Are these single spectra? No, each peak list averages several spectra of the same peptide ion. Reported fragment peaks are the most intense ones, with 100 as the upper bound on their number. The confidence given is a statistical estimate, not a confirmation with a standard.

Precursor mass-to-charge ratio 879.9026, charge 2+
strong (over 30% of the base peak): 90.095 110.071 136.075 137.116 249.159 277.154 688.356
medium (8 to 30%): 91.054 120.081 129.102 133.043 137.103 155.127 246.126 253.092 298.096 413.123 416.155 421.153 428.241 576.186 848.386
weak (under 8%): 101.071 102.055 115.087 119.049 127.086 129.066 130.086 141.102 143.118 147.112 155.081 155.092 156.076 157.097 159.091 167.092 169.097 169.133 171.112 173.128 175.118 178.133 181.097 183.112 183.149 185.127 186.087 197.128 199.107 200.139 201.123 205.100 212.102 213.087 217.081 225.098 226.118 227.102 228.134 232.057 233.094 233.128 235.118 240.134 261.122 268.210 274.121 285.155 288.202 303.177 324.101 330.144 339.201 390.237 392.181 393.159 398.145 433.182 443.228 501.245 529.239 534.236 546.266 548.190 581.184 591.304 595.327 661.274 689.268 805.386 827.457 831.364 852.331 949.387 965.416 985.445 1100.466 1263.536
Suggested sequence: LYIYD[+57.0215]H[+57.0215]C[+57.0215]PYC[+57.0215]LK (high)
Modified residues: carbamidomethylation on D5, carbamidomethylation on H6, carbamidomethylation on C7 and carbamidomethylation on C10
Bond coverage: 3 of 11
From protein: Glutaredoxin 2 (grxB, P0AC59)
Position in protein: 3-14
Species: Escherichia coli
Stretches of unproven order: L1-Y2, Y4-L11
Ions assigned: y1 = 147.112; b2 = 277.154; b3 = 390.237; y1-H2O = 129.102; y1-NH3 = 130.086; b9-H2O++ = 661.274; a2 = 249.159; int(C[+57.0215]PY) = 421.153; int(PYC[+57.0215]L) = 534.236; int(C[+57.0215]PYC[+57.0215]) = 581.184; Imm-H = 110.071; Imm-C(cam) = 133.043; Imm-Y = 136.075

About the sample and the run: This one is from Escherichia coli. Fragmentation used: HCD.